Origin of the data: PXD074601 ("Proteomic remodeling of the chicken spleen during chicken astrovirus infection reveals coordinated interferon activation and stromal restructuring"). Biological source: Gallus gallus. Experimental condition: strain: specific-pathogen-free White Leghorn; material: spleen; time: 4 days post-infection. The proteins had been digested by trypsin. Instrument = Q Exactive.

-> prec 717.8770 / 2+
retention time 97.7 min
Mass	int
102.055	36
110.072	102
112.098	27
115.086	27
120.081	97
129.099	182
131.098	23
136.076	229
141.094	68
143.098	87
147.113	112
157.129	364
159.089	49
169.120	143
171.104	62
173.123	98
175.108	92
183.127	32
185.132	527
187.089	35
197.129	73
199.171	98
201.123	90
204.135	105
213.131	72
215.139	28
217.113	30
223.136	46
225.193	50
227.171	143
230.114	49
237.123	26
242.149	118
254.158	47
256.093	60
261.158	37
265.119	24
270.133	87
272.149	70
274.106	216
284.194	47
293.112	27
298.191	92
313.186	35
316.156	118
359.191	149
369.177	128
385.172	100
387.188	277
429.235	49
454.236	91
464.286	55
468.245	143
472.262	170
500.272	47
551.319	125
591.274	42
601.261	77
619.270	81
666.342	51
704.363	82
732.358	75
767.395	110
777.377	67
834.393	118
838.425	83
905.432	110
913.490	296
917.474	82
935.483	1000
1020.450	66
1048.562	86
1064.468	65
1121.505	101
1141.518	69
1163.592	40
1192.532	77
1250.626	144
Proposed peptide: LASDLPATDSFLGK
P(correct): 0.99
Monoisotopic mass: 1433.7402 Da; Precursor mass error: -0.5 ppm; Explained intensity: 39%; Bonds covered: 11 of 13; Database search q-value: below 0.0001; Order taken from the database: L1-A2, F11-L12
Fragment ions:
935.483: y9
387.188: b4
274.106: internal ASD
359.191: a4
1250.626: y12
468.245: y9++
369.177: b4-H2O
551.319: y5
147.113: y1
767.395: y7
204.135: y2
385.172: internal PATD
120.081: imm F
1048.562: y10
838.425: y8
917.474: y9-H2O
619.270: internal PATDSF
256.093: internal ASD-H2O
464.286: y4
666.342: y6
500.272: b5
1163.592: y11